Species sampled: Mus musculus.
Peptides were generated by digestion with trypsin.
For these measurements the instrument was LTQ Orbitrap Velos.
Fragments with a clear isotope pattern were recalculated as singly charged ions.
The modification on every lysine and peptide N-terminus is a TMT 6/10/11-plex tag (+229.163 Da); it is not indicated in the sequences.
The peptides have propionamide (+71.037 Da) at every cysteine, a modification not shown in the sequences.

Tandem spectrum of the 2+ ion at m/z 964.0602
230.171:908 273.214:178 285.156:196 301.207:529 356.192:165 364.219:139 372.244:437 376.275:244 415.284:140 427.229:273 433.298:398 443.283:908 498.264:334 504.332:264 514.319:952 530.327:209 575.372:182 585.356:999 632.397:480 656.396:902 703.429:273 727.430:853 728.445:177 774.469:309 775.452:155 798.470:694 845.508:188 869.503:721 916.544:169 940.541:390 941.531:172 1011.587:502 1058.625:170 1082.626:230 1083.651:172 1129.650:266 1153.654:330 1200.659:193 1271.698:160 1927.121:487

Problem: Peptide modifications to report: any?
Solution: No.

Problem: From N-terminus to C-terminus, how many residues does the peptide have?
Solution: 20 residues in total.

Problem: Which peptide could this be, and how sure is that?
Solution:
1. AAAAAAAAAAAAAAAGAAGK 99%

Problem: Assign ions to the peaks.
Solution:
m/z 585.356: b5
m/z 514.319: b4
m/z 230.171: tag ion
m/z 443.283: b3
m/z 656.396: b6
m/z 727.430: b7
m/z 869.503: b9
m/z 798.470: b8
m/z 301.207: b1
m/z 1011.587: b11
m/z 1927.121: precursor
m/z 632.397: y5
m/z 372.244: b2
m/z 433.298: y2
m/z 940.541: b10
m/z 1153.654: b13
m/z 774.469: y7
m/z 703.429: y6
m/z 1129.650: y12
m/z 504.332: y3
m/z 376.275: y1
m/z 1082.626: b12
m/z 285.156: int. AAAA
m/z 845.508: y8
m/z 575.372: y4
m/z 273.214: a1
m/z 1058.625: y11
m/z 916.544: y9
m/z 415.284: a3

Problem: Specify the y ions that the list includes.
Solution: y1, y2, y3, y4, y5, y6, y7, y8, y9, y11 and y12.

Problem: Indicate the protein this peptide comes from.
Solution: Solute carrier family 12 member 2 (Slc12a2, P55012), residues 90 to 109.